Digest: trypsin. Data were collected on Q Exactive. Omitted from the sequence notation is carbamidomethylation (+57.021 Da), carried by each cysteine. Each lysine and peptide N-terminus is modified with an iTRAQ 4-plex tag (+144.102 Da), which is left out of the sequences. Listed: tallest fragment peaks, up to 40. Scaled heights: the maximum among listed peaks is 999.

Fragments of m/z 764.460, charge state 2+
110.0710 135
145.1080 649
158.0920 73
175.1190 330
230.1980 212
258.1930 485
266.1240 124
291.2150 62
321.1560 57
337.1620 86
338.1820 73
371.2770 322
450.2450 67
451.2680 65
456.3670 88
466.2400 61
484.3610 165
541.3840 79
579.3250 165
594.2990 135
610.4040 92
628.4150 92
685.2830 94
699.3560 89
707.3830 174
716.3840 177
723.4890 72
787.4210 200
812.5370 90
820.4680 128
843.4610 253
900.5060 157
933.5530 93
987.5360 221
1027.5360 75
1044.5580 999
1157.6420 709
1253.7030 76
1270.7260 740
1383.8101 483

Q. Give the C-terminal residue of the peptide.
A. Arginine (R)

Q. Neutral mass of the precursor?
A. 1526.905 Da, where the mass equals 2 times (m/z − 1.00728).

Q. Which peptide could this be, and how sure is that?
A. ILLGSLAHQIYR
Match confidence: 0.99

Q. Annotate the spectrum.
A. y1 175.12 | y2 338.18 | y3 451.27 | y4 579.33 | y5 716.38 | y6 787.42 | y7 900.51 | y8 987.54 | y9 1044.56 | y10 1157.64 | y11 1270.73 | b1 258.19 | b2 371.28 | b3 484.36 | b4 541.38 | b5 628.42 | b7 812.54 | y1-NH3 158.09 | y2-NH3 321.16 | y5-NH3 699.36 | y9-NH3 1027.54 | y11-NH3 1253.70 | b5-H2O 610.40 | b6-H2O 723.49 | a1 230.20 | a3 456.37 | internal HQ 266.12 | internal AHQ 337.16 | internal LAHQ 450.25 | immonium H 110.07 | cleaved tag 145.11

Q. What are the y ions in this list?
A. y1, y2, y3, y4, y5, y6, y7, y8, y9, y10 and y11.

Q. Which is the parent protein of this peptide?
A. 3-hydroxyisobutyrate dehydrogenase, mitochondrial (Hibadh, Q99L13), residues 299 to 310.